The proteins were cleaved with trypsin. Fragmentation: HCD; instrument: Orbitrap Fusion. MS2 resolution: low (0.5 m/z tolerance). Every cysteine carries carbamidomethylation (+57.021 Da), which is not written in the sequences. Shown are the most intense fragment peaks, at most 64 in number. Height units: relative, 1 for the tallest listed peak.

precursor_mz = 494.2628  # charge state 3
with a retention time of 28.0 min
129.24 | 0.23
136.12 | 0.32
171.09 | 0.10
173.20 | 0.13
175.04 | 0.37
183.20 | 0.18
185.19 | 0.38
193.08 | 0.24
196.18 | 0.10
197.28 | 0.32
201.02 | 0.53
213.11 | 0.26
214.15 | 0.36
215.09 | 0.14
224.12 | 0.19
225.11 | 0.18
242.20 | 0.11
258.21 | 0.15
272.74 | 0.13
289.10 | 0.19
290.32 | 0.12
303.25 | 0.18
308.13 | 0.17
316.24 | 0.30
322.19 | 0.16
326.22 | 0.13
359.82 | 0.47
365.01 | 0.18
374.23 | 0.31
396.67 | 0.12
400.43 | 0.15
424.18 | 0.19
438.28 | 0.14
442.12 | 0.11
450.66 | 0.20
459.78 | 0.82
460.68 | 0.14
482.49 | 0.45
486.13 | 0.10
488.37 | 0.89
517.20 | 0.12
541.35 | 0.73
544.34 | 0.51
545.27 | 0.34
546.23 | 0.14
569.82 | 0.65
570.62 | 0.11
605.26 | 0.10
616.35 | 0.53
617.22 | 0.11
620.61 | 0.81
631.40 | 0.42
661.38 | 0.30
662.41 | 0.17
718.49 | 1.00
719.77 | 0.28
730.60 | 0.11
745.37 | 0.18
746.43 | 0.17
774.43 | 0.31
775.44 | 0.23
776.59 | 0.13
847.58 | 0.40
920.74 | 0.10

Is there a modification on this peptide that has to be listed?
Nope.

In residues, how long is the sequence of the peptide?
14 residues in total.

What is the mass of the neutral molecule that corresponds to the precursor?
Result 1479.767 Da; calc: (m/z − 1.00728) × 3.

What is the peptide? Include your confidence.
{"QLTGYAESSGIAKR": "secure"}

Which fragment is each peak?
136.12 immonium Y
175.04 y1
214.15 a2
224.12 b2-H2O
242.20 b2
272.74 y5^2
303.25 y2
316.24 y6^2
359.82 y7^2
374.23 y3
424.18 y8^2
459.78 y9^2
488.37 precursor-H2O^3
541.35 y10^2
544.34 y5
569.82 y11^2
616.35 b6-H2O
617.22 b6-H2O+i
620.61 y12^2
631.40 y6
718.49 y7
745.37 b7-H2O
847.58 y8

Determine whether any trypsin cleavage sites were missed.
Cleavage did not occur after K13; the total is 1.

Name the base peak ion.
You are looking at y7 at m/z 718.49, which corresponds to the last 7 residues (SSGIAKR), charge 1+.

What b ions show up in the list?
b2.

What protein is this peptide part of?
DNA gyrase subunit B (gyrB, A0A2N9ARK0), residues 304 to 317.